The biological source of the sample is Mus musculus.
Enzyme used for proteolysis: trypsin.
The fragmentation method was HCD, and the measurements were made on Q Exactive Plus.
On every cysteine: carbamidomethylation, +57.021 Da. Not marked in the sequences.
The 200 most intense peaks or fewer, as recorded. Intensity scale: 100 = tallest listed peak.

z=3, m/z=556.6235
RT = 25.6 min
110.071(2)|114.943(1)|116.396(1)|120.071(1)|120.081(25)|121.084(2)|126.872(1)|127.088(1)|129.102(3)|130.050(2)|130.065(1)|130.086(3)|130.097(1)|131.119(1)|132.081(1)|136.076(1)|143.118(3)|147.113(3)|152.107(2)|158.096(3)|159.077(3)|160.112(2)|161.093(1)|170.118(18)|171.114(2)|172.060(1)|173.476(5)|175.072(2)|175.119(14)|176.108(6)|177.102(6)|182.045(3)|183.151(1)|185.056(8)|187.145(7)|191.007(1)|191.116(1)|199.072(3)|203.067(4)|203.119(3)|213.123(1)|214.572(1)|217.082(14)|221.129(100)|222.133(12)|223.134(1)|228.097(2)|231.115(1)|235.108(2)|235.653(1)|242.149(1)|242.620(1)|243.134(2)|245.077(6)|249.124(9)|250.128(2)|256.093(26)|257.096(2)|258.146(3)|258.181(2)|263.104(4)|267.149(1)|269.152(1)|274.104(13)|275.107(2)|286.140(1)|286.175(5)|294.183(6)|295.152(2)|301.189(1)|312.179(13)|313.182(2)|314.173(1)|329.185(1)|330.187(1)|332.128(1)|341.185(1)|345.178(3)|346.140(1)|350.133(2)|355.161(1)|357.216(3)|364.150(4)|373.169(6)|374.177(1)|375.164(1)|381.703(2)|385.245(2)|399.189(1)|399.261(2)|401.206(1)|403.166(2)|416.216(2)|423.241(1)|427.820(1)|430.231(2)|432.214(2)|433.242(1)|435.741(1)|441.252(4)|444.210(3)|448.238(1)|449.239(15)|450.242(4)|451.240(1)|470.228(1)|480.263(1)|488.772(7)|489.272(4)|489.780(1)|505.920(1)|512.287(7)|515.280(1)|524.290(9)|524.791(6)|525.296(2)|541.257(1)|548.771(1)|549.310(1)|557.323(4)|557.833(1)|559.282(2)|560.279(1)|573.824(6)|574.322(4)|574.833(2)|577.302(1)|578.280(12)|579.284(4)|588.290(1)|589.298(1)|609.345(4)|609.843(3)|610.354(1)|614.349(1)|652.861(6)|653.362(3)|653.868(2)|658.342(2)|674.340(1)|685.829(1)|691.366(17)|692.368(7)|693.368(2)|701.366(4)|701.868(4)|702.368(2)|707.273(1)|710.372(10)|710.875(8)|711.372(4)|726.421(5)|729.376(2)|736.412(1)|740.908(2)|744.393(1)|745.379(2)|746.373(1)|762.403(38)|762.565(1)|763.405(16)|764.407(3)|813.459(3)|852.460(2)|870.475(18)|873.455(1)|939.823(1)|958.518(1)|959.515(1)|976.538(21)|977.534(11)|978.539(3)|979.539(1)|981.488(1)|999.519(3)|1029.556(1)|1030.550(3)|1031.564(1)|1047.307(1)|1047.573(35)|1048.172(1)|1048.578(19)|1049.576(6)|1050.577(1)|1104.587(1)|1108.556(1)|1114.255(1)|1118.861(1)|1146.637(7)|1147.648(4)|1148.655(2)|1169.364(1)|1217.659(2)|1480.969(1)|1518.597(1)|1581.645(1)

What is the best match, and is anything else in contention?
1. TFDSAVAK[+86.0368]ALEHHR (90%)

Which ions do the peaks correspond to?
110.071 [imm. H]; 120.081 [imm. F]; 121.084 [imm. F M+1]; 143.118 [AV-CO internal]; 158.096 [y_1-NH3]; 159.077 [SA internal]; 171.114 [AV internal]; 175.072 [DS-CO internal]; 175.119 [y_1]; 185.056 [DS-H2O internal]; 203.067 [DS internal]; 221.129 [a_2]; 222.133 [a_2 M+1]; 223.134 [a_2 M+2]; 231.115 [b_2-H2O]; 235.108 [FD-CO internal]; 242.149 [AVA internal]; 243.134 [LE internal]; 249.124 [b_2]; 250.128 [b_2 M+1]; 256.093 [DSA-H2O internal]; 257.096 [DSA-H2O internal M+1]; 258.146 [SAV internal]; 258.181 [AK[+86.0368]-CO internal]; 263.104 [FD internal]; 274.104 [DSA internal]; 275.107 [DSA internal M+1]; 286.175 [AK[+86.0368] internal]; 295.152 [y_2-NH3]; 312.179 [y_2]; 313.182 [y_2 M+1]; 314.173 [ALE internal]; 329.185 [SAVA internal]; 332.128 [FDS-H2O internal]; 346.140 [b_3-H2O]; 350.133 [FDS internal]; 357.216 [AK[+86.0368]A internal]; 364.150 [b_3]; 381.703 [y_6(2+)]; 385.245 [VAK[+86.0368] internal]; 399.261 [K[+86.0368]AL internal]; 432.214 [y_3-NH3]; 449.239 [y_3]; 450.242 [y_3 M+1]; 480.263 [y_7-NH3(2+)]; 488.772 [y_7(2+)]; 489.272 [y_7(2+) M+1]; 515.280 [y_8-H2O(2+)]; 524.290 [y_8(2+)]; 524.791 [y_8(2+) M+1]; 525.296 [y_8(2+) M+2]; 573.824 [y_9(2+)]; 574.322 [y_9(2+) M+1]; 578.280 [y_4]; 579.284 [y_4 M+1]; 609.345 [y_10(2+)]; 609.843 [y_10(2+) M+1]; 652.861 [y_11(2+)]; 653.362 [y_11(2+) M+1]; 653.868 [y_11(2+) M+2]; 674.340 [y_5-NH3]; 691.366 [y_5]; 692.368 [y_5 M+1]; 693.368 [y_5 M+2]; 701.366 [y_12-H2O(2+)]; 701.868 [y_12-H2O(2+) M+1]; 702.368 [y_12-H2O(2+) M+2]; 710.372 [y_12(2+)]; 710.875 [y_12(2+) M+1]; 711.372 [y_12(2+) M+2]; 744.393 [y_6-H2O]; 745.379 [y_6-NH3]; 762.403 [y_6]; 763.405 [y_6 M+1]; 764.407 [y_6 M+2]; 958.518 [y_7-H2O]; 959.515 [y_7-NH3]; 976.538 [y_7]; 977.534 [y_7 M+1]; 978.539 [y_7 M+2]; 979.539 [y_7 M+3]; 1029.556 [y_8-H2O]; 1030.550 [y_8-NH3]; 1047.573 [y_8]; 1048.578 [y_8 M+1]; 1049.576 [y_8 M+2]; 1050.577 [y_8 M+3]; 1146.637 [y_9]; 1147.648 [y_9 M+1]; 1148.655 [y_9 M+2]

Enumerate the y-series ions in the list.
y1, y2, y3, y4, y5, y6, y7, y8, y9, y10, y11 and y12.

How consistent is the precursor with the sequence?
The calculated m/z comes out at 556.6215, for an error of +3.6 ppm.

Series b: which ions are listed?
b2 and b3.

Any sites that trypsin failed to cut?
No, none.